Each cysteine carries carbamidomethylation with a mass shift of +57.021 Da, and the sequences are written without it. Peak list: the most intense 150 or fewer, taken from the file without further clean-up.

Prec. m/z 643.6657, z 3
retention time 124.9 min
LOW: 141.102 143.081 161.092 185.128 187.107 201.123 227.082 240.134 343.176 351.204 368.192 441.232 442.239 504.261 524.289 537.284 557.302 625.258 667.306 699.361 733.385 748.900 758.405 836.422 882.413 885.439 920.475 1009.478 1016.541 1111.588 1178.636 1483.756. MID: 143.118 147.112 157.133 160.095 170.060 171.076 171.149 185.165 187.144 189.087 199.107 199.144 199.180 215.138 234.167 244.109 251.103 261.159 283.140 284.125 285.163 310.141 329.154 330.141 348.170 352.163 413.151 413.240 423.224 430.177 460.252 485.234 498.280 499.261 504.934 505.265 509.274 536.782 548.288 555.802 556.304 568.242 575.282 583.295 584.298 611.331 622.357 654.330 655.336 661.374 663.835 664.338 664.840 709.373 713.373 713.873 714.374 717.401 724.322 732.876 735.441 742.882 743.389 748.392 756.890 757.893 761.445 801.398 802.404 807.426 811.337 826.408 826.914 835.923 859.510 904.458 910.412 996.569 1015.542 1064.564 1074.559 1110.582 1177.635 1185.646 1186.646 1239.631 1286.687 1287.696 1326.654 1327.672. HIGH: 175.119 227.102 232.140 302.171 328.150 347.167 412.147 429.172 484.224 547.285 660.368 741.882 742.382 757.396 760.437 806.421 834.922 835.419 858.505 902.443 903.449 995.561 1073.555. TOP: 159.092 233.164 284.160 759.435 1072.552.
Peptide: FLWGVSEDHVVLSLGDR
Reliability: 99%
Alternative assignments: none close
Molecular formula: C88H133N23O26
Mass error: -2.0 ppm
Share of listed intensity explained: 43%
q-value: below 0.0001
Protein: Uncharacterized protein (Bd1355, Q6MNA5)
Order not shown by the fragments: F1-L2, G15-D16
Identified fragments:
m/z 233.164: a2
m/z 159.092: imm W
m/z 759.435: y7
m/z 347.167: y3
m/z 835.419: y15^2 M+1
m/z 660.368: y6
m/z 742.382: y14^2 M+1
m/z 741.882: y14^2
m/z 858.505: y8
m/z 834.922: y15^2
m/z 547.285: y5
m/z 175.119: y1
m/z 760.437: y7 M+1
m/z 995.561: y9
m/z 835.923: y15^2 M+2
m/z 663.835: y12^2
m/z 801.398: b7-H2O
m/z 742.882: y14^2 M+2
m/z 664.338: y12^2 M+1
m/z 261.159: b2
m/z 802.404: b7-H2O M+1
m/z 1326.654: y12
m/z 1110.582: y10
m/z 826.408: y15-NH3^2
m/z 859.510: y8 M+1
m/z 234.167: a2 M+1
m/z 661.374: y6 M+1
m/z 460.252: y4
m/z 826.914: y15-NH3^2 M+1
m/z 498.280: y9^2
m/z 996.569: y9 M+1
m/z 548.288: y5 M+1
m/z 713.373: y13^2
m/z 714.374: y13^2 M+2
m/z 329.154: y3-H2O
m/z 713.873: y13^2 M+1
m/z 664.840: y12^2 M+2
m/z 743.389: y14^2 M+3
m/z 348.170: y3 M+1
m/z 732.876: y14-H2O^2
m/z 1239.631: y11
m/z 352.163: int(DHV)
m/z 160.095: imm W M+1
m/z 555.802: y10^2
m/z 330.141: y3-NH3
m/z 761.445: y7 M+2
m/z 836.422: y15^2 M+3
m/z 733.385: y14-H2O^2 M+1
m/z 1111.588: y10 M+1
m/z 442.239: y4-H2O
m/z 343.176: int(WGV)
m/z 504.261: b4

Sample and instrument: The sample: organism: Bdellovibrio bacteriovorus; material: cells; extract: whole cell extract; method: Q Exactive, HCD, 120 min gradient. Digestion of the proteins employed trypsin. Fragmentation = HCD.